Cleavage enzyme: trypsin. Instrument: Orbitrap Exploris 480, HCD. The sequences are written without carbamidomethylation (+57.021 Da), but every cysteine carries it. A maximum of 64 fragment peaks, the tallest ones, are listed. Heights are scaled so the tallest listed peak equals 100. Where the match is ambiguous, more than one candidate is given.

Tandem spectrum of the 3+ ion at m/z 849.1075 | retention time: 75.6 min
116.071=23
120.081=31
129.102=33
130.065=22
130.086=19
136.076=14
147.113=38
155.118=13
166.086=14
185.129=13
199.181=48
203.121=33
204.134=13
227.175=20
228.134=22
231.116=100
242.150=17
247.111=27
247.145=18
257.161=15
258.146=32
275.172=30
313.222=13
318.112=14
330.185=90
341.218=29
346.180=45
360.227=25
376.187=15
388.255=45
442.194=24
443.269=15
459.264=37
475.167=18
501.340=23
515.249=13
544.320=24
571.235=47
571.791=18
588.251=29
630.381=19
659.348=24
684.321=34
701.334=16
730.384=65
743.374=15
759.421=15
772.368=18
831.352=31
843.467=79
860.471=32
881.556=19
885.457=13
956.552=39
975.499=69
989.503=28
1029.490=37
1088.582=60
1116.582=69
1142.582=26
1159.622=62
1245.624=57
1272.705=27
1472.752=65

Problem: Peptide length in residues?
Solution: A total of 22 residues.

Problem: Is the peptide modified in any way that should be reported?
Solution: Yes. Modification entry: oxidation on M2.

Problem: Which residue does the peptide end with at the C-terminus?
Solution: Lysine, symbol K.

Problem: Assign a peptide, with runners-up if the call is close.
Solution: VM(+15.99)VIPTNEELMIALDTEEIIQK
Certainty: near certain, 99%
Runners-up: -

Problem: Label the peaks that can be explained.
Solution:
975.50	y8
1159.62	y10
1088.58	y9
571.24	internal PTNEE
346.18	b3
388.26	y3
147.11	y1
1029.49	b9
459.26	b4
684.32	internal PTNEEL
129.10	y1-H2O
258.15	y2-NH3
860.47	y7
275.17	y2
1272.71	y11
247.11	b2
1142.58	b10
442.19	internal PTNE
501.34	y4
130.09	y1-NH3
630.38	y5
475.17	internal DTEE
257.16	y2-H2O
759.42	y6

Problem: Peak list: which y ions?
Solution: y1, y2, y3, y4, y5, y6, y7, y8, y9, y10 and y11.

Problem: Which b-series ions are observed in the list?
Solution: b2, b3, b4, b9 and b10.